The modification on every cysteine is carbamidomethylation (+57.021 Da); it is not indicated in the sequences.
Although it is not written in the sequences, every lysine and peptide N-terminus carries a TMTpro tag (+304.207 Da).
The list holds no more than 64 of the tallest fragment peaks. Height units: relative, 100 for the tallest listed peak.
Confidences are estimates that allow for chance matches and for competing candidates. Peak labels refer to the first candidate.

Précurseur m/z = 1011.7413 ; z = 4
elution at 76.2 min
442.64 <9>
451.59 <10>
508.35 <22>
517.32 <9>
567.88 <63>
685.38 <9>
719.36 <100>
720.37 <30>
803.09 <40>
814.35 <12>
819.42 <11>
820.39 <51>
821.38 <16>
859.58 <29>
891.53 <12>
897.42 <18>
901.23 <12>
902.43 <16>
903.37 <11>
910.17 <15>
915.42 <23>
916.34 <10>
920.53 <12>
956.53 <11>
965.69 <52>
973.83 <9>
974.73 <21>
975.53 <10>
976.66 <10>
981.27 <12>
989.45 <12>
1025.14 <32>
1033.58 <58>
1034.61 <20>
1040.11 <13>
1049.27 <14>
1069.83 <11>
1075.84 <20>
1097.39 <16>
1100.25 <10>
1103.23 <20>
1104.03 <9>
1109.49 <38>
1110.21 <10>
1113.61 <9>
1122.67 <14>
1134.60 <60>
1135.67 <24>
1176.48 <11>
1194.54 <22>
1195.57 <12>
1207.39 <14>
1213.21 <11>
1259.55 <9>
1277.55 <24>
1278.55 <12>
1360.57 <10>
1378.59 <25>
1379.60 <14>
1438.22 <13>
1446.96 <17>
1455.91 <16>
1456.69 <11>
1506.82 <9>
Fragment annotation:
ion	m/z
b9++	567.88
y7	719.36
y7 isotope	720.37
b14++	803.09
b6	819.42
y8	820.39
y8 isotope	821.38
y9	891.53
b7	920.53
y10-NH3	989.45
b18++	1025.14
b8	1033.58
b8 isotope	1034.61
b9	1134.60
b9 isotope	1135.67
y12-H2O	1176.48
y12	1194.54
y12 isotope	1195.57
Proposed peptide: SPAGTTTLTPSSQALTETPTSSDWQSTDATPTLTNSS (0.60); something else (0.40)
Measured neutral mass: 4042.936 Da

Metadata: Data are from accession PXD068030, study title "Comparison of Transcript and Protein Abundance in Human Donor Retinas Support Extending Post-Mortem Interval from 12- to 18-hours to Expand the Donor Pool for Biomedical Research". The sample was obtained from Homo sapiens. Sample conditions: material: retina (macular punch inferior to fovea); mixed in multiplex: post-mortem interval 12 h and 18 h, 7 donors; fraction: high pH fraction 20% acetonitrile. The digesting enzyme was trypsin. The mass spectrometer used was Orbitrap Eclipse, with CID as the fragmentation method. Fragments were measured at unit resolution, so match them within 0.5 m/z.